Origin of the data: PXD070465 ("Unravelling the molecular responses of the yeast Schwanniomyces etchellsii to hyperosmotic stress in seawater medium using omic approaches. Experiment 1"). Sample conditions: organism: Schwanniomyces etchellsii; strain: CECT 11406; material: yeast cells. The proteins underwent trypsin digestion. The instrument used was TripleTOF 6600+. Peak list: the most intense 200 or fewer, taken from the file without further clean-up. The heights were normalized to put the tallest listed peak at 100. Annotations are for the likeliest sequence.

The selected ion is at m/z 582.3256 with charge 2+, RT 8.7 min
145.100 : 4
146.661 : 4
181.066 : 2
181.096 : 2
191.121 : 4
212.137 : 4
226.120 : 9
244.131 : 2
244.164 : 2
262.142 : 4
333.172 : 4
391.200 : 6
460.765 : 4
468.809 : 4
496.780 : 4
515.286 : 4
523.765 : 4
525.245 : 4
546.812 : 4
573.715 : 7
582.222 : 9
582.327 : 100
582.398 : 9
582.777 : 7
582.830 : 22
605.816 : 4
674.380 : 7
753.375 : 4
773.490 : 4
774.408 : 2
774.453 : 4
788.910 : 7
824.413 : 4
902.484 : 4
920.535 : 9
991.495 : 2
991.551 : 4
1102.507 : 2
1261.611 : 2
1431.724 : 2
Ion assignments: 262.142 y2, 333.172 y3, 674.380 y6, 920.535 y8, 460.765 y8^2, 991.551 y9, 546.812 y10^2, 244.131 b3, 391.200 b4, 226.120 b3-H2O, 145.100 a2, 582.327 parent^2, 582.830 parent^2 isotope
Likeliest peptide: ATAFVNKVADK, almost certain
PTMs: none | Molecular formula: C52H86N14O16 | Bonds covered: 7 of 10 | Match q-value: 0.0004